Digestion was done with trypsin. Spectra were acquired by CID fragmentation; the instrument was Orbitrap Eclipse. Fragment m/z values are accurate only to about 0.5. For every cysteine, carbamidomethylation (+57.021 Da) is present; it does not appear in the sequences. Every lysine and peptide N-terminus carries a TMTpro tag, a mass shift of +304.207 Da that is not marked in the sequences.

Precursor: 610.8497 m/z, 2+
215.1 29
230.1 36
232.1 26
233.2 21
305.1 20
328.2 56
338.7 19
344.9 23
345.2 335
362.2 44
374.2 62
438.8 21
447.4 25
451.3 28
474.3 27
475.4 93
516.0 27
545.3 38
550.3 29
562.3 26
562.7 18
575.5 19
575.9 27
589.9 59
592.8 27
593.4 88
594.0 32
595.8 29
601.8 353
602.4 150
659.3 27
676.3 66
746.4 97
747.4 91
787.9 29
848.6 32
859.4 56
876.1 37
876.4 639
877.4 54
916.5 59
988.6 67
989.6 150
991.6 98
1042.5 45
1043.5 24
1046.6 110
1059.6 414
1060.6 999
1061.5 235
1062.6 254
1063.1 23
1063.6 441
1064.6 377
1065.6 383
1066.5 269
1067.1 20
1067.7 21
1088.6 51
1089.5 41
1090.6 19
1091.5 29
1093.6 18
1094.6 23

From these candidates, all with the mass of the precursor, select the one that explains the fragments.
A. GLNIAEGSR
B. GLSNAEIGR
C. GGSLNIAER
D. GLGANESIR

Answer: B (GLSNAEIGR). A count of matched b and y ions gives 5 for A, 15 for B, 4 for C and 6 for D.

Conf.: 99%
Ion assignments: 876.4 (b6), 601.8 (p-H2O 2+), 345.2 (y3), 989.6 (b7), 1046.6 (b8), 746.4 (y7), 475.4 (b2), 747.4 (b5), 676.3 (b4), 328.2 (y3-NH3), 877.4 (b6 isotope), 362.2 (b1), 545.3 (y5), 215.1 (y2-NH3), 474.3 (y4), 562.3 (b3), 232.1 (y2), 447.4 (a2)